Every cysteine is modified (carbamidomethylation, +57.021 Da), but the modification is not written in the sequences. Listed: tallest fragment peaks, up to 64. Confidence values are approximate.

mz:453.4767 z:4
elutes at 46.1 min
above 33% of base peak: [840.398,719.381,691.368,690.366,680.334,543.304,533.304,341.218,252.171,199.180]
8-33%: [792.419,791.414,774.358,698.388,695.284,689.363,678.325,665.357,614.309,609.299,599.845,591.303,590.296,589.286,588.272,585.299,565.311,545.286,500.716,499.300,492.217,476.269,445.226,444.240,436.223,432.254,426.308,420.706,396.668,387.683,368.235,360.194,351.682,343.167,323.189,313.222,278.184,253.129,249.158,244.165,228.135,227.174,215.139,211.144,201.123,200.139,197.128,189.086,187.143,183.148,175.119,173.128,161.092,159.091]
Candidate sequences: {"IKNNIDICPECGHLK": "probable, 90%"}
Chemical formula: C76H127N23O24S2 | Calculated monoisotopic mass: 1809.8866 Da | Matched intensity: 9% | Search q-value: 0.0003 | Protein: Large ribosomal subunit protein bL32m (Mrpl32, A0A8C2MA28) | Position in protein: 107-121 | Organism: Cricetulus griseus
Peak annotations:
y7²⁺: 420.706
y8²⁺: 500.716
b10-H2O²⁺: 590.296
y5: 614.309
b6: 698.388
y7: 840.398

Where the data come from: organism=Cricetulus griseus. Cleaved with trypsin. Fragmentation: HCD; instrument: Orbitrap Eclipse.